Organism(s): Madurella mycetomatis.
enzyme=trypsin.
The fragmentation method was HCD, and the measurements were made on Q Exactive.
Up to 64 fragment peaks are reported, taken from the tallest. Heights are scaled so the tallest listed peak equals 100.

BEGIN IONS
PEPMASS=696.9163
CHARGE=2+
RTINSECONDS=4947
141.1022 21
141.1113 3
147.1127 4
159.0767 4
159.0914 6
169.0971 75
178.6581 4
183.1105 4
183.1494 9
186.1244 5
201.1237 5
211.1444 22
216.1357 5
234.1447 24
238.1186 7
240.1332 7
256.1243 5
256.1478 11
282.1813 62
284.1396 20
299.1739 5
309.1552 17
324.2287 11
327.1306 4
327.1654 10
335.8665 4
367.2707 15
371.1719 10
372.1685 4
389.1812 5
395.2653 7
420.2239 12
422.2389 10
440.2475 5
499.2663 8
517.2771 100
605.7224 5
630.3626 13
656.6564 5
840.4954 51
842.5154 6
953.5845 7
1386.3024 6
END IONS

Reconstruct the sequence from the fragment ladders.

The precursor's neutral mass is 1391.818 Da, given m/z 696.9163 and charge 2+.

Beginning at water plus a proton (19.018), read the y ions from the C-terminus:
y1 147.1127: +128.0949 = K
y2 234.1447: +87.0320 = S
y3 420.2239: +186.0792 = W
y4 517.2771: +97.0532 = P
y5 630.3626: +113.0855 = L/I
y7 840.4954: +210.1328 = a gap that could be L/I + P
y8 953.5845: +113.0891 = L/I
From the final y ion to the whole peptide (MH+): 439.24 = an unresolved gap

b ladder from the N-terminus, baseline proton = 1.007:
b2 159.0767: +158.0694 = a gap that could be A + S, or G + T
b3 256.1243: +97.0476 = P
b4 327.1654: +71.0411 = A
b5 440.2475: +113.0821 = L/I

The steps fix [158.0694]PALL[210.1328]LPWSK, where a mass stands for residues that they leave open. Any L could be I.

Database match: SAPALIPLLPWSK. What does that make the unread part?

Gap 158.0694 -> SA (158.069)
Gap 210.1328 -> PL (210.137)
Peptide mass: 1391.818 Da (calculated).

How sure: almost certain
Peak annotations:
internal AP-CO 141.1022
y(1) 147.1127
b(2) 159.0767
imm. W 159.0914
internal AP 169.0971
internal IP-CO 183.1494
internal IP 211.1444
y(2)-H2O 216.1357
y(2) 234.1447
b(3)-H2O 238.1186
internal APA 240.1332
b(3) 256.1243
internal PAL 282.1813
internal PW 284.1396
a(4) 299.1739
b(4)-H2O 309.1552
internal LIP 324.2287
b(4) 327.1654
internal PWS 371.1719
internal PALI 395.2653
y(3) 420.2239
b(5)-H2O 422.2389
b(5) 440.2475
y(4)-H2O 499.2663
y(4) 517.2771
y(5) 630.3626
y(7) 840.4954
y(8) 953.5845